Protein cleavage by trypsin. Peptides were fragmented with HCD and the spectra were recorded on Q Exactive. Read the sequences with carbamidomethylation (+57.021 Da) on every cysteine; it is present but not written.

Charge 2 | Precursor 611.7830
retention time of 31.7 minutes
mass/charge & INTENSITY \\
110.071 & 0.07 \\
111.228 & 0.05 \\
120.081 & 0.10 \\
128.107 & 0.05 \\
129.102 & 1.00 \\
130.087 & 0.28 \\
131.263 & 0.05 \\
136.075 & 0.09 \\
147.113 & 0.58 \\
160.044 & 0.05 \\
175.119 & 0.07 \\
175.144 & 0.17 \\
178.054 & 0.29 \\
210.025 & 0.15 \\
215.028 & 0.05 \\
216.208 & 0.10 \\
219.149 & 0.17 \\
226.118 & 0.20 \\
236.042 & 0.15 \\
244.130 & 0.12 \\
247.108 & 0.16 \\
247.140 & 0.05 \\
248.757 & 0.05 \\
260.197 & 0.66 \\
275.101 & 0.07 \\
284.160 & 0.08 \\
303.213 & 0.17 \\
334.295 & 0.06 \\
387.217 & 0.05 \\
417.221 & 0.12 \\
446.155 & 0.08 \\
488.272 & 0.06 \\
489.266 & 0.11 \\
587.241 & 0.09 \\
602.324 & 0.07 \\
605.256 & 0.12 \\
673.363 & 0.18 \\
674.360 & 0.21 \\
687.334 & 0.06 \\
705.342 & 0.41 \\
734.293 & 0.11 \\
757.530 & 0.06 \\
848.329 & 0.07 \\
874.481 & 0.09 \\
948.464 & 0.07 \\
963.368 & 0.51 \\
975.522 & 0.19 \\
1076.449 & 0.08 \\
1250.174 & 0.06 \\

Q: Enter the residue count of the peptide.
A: Peptide length = 10 residues.

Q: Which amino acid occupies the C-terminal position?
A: Lysine, written K.

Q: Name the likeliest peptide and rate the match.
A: (pyro)-QYDKSENDLK
Match confidence: 99%

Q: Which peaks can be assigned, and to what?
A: 147.113 = y1 +K | 260.197 = y2 +L | 489.266 = y4 +ND | 705.342 = y6 +SE | 417.221 = y7^2+ +K | 948.464 = y8 +D | 275.101 = b2 +(pyro)-QY | 605.256 = b5 +DKS | 734.293 = b6 +E | 963.368 = b8 +ND | 1076.449 = b9 +L | 129.102 = y1-H2O | 130.087 = y1-NH3 | 687.334 = y6-H2O | 587.241 = b5-H2O | 247.108 = a2 | 244.130 = int(DK) | 136.075 = Imm-Y

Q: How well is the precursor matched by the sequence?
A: We calculate m/z 611.7829, so the error is +0.1 ppm.